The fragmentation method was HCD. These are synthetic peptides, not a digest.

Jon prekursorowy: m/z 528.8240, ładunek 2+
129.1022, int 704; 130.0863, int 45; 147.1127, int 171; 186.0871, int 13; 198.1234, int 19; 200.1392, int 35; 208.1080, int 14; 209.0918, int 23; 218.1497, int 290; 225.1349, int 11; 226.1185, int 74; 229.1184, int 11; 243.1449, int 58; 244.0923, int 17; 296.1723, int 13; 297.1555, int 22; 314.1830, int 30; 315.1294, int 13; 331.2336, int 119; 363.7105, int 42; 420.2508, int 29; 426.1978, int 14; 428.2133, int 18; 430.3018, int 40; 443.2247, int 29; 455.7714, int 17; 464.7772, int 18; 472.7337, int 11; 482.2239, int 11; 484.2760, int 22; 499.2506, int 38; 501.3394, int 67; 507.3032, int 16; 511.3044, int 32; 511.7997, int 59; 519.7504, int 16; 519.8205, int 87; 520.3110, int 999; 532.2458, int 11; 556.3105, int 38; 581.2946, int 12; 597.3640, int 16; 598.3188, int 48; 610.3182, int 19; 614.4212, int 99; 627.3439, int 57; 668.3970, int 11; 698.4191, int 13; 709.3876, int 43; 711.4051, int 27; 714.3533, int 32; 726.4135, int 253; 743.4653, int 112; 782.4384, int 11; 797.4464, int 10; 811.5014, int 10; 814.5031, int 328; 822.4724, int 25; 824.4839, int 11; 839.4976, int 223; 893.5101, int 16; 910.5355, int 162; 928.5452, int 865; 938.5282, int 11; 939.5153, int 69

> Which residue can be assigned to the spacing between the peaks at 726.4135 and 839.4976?
Observed difference: 113.0841. Matching residue: leucine or isoleucine (L/I). Residue mass: 113.0841.

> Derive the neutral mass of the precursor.
Subtract 1.00728 from the m/z and multiply the result by 2: 1055.633 Da.

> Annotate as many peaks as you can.
147.11,y1 +K
218.15,y2 +A
331.23,y3 +I
430.30,y4 +V
501.34,y5 +A
614.42,y6 +L
743.47,y7 +E
814.50,y8 +A
928.55,y9 +N
464.78,y9^2+
243.14,b2 +KN
314.18,b3 +A
443.22,b4 +E
556.31,b5 +L
627.34,b6 +A
726.41,b7 +V
363.71,b7^2+
839.50,b8 +I
420.25,b8^2+
910.54,b9 +A
455.77,b9^2+
129.10,y1-H2O
130.09,y1-NH3
200.14,y2-H2O
225.13,b2-H2O
226.12,b2-NH3
296.17,b3-H2O
297.16,b3-NH3
426.20,b4-NH3
610.32,b6-NH3
709.39,b7-NH3
822.47,b8-NH3
893.51,b9-NH3
698.42,a7
811.50,a8
519.82,p-H2O^2+
520.31,p-NH3^2+
186.09,int. NA
315.13,int. NAE
428.21,int. NAEL

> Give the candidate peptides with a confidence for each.
KNAELAVIAK [firm, 99%]

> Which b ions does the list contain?
b2, b3, b4, b5, b6, b7, b8 and b9.

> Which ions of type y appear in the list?
y1, y2, y3, y4, y5, y6, y7, y8 and y9.

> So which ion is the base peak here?
m/z 520.3110 corresponds to p-NH3^2+, i.e. the whole peptide after loss of ammonia.

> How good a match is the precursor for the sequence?
By calculation the m/z is 528.8242, which means an error of -0.4 ppm.